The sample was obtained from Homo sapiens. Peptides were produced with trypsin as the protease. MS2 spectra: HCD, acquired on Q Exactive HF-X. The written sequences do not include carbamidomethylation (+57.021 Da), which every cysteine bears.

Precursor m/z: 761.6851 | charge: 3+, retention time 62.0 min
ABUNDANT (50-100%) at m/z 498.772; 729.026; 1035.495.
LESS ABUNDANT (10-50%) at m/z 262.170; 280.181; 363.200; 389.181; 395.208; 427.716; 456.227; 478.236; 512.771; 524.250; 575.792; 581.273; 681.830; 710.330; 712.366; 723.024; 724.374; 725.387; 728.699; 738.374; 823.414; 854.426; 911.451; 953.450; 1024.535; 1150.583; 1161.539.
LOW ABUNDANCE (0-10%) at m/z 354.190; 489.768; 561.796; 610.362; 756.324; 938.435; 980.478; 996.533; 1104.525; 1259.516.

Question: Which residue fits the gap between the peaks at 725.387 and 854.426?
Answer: The spacing comes out at 129.039. That corresponds to glutamate (E), residue mass 129.043.

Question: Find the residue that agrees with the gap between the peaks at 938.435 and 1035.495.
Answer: The residue mass of proline (P) is 97.053, which matches the gap of 97.060.

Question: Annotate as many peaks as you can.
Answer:
y2	280.181
y3	395.208
y4	524.250
y5	710.330
y6	823.414
y7	938.435
y8	1035.495
y10	1259.516
b4	478.236
b5	610.362
b6	725.387
b7	854.426
b7^2+	427.716
b8	911.451
b8^2+	456.227
b9	1024.535
b9^2+	512.771
y2-18	262.170
y9-98	1104.525
y10-98	1161.539
y10-98^2+	581.273
b6-18^2+	354.190
b11-98	1150.583
b11-98^2+	575.792
b13-98^2+	681.830
b14-98^2+	738.374
b17-98^2+	953.450
a9	996.533
precursor-98^3+	729.026
int. PDIWED	756.324

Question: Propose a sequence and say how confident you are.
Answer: R[Label:13C(6)]AEDK[Label:2H(4)]DEGIGS[Phospho]PDIWEDEK[Label:2H(4)]
Estimated confidence: 0.99

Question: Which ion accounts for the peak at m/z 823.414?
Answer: That's y6 at m/z 823.414, in other words the last 6 residues (IWEDEK), charge 1+.

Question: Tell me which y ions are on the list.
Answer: y2, y3, y4, y5, y6, y7, y8 and y10.

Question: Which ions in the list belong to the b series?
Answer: b4, b5, b6, b7, b8 and b9.